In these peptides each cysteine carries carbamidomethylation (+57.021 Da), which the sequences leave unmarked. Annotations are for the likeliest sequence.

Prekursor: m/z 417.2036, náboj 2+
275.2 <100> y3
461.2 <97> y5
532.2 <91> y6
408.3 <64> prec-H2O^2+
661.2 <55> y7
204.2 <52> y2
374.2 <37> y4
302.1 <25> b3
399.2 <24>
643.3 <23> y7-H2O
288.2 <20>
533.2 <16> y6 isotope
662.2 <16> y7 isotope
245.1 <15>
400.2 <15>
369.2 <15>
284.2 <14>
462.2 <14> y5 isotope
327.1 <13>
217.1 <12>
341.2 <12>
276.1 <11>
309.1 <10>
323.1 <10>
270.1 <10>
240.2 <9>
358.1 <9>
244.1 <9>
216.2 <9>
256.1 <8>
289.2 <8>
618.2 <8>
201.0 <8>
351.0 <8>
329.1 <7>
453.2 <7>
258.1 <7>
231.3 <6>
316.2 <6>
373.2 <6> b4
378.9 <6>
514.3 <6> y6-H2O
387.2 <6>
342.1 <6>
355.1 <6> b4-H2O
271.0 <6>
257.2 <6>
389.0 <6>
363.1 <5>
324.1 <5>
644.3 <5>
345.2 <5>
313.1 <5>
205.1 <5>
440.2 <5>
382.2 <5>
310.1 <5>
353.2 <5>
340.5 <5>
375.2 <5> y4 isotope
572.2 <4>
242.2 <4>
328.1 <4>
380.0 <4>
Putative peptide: GDEASVAGK
Confidence: near certain, 99%
Modifications: none | Molecular formula: C33H56N10O15 | Monoisotopic mass: 832.3927 Da | Precursor error: -0.0 ppm | Share of listed intensity explained: 61% | Cleavages seen: 6 of 8 | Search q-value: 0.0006 | From protein: Ribonuclease J1 (rnjA, Q45493) | Location: 426-434 | Taxon: Bacillus subtilis | Measured neutral mass: 832.393 Da

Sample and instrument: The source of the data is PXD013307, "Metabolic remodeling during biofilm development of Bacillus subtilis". The specimen is from Bacillus subtilis subsp. subtilis NCIB 3610 = ATCC 6051 = DSM 10. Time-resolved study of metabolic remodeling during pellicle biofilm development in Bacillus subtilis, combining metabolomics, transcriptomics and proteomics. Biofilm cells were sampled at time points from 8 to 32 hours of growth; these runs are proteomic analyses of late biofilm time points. Sample conditions: strain: NCIB 3610; material: pellicle biofilm cells; time: 32 h. Proteins were digested with trypsin. Fragmentation = HCD. Expect fragment mass errors of up to 0.5 m/z.